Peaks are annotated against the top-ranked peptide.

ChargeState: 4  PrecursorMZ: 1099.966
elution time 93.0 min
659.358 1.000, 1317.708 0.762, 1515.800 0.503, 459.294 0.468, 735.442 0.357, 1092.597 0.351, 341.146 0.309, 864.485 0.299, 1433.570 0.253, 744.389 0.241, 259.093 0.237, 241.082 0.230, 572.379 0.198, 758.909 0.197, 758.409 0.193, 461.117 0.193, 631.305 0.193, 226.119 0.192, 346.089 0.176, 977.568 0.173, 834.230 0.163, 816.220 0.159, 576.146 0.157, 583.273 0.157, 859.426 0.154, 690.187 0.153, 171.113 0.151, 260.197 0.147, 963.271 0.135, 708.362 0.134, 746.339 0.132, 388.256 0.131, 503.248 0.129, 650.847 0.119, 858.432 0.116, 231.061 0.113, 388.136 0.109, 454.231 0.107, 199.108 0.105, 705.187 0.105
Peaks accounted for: [(260.20, "y2"), (388.26, "y3"), (459.29, "y4"), (572.38, "y5"), (735.44, "y6"), (864.49, "y7"), (977.57, "y8"), (1092.60, "y9"), (1317.71, "y11"), (659.36, "y11^2+"), (1515.80, "y13"), (758.41, "y13^2+"), (503.25, "b5"), (631.31, "b6"), (744.39, "b7"), (858.43, "b8"), (1433.57, "b13"), (650.85, "y11-NH3^2+"), (171.11, "internal PT-CO"), (199.11, "internal PT"), (226.12, "internal PQ"), (231.06, "internal DD"), (241.08, "internal EE-H2O"), (259.09, "internal EE"), (341.15, "internal PQD"), (346.09, "internal DDD"), (388.14, "internal EEE"), (454.23, "internal PQDL"), (461.12, "internal DDDD"), (583.27, "internal PQDLE"), (746.34, "internal PQDLEY"), (758.91, "y13^2+ isotope")]
Possible identities:
1. VSSTQQLNDDDDDVEEDDDDDEEEEPTPQDLEYIAQIK	0.90
Modifications: none; Calculated mass: 4395.8158 Da; Matched intensity: 87%; Bond coverage: 15 of 37; Protein match: Ycf3-interacting protein 1 (KIW84_043333, A0A9D4XDN6); Protein's organism: Pisum sativum; Order not fixed by the main ion series: V1-Q5, V14-E25, P26-T27, P28-Q29, I37-K38

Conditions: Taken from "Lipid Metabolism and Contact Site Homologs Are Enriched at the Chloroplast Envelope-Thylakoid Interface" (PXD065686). The biological source of the sample is Lathyrus oleraceus. Recorded for this sample: material: chloroplast membrane fraction; extract: sucrose gradient membrane fraction, in-gel tryptic digest. The protease used was trypsin. Instrument | Orbitrap Eclipse.